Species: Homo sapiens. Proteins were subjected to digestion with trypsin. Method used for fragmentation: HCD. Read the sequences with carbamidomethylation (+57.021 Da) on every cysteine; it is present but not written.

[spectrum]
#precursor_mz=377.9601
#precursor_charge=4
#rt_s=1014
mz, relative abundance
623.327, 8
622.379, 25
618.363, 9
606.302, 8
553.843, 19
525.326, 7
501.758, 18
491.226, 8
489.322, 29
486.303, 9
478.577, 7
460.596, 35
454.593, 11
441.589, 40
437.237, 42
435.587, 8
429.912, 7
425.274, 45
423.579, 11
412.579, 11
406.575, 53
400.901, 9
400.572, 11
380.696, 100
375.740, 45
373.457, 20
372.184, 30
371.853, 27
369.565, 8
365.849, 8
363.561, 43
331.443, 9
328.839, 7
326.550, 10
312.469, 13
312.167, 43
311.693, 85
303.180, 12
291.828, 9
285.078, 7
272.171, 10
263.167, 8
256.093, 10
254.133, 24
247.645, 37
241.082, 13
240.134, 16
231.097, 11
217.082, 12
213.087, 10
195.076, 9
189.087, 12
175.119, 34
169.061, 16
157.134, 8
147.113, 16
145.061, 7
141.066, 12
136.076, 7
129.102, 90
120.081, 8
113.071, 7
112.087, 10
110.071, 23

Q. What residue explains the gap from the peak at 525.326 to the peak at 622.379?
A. With a residue mass of 97.053, proline (P) matches the gap of 97.053.

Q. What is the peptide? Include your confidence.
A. EGSEEKVKPPRPR
Assignment confidence: 0.99
Other contenders: -

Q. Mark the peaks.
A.
112.087  imm. R-NH3
169.061  b2-H2O
175.119  y1
256.093  b3-H2O
263.167  y4++
272.171  y2
303.180  y5-NH3++
311.693  y5++
326.550  y8+++
328.839  b9+++
331.443  y11++++
369.565  y9+++
373.457  prec-H2O++++
375.740  y6++
412.579  y10+++
425.274  y7++
441.589  y11+++
460.596  y12+++
489.322  y8++
525.326  y4
553.843  y9++
618.363  y10++
622.379  y5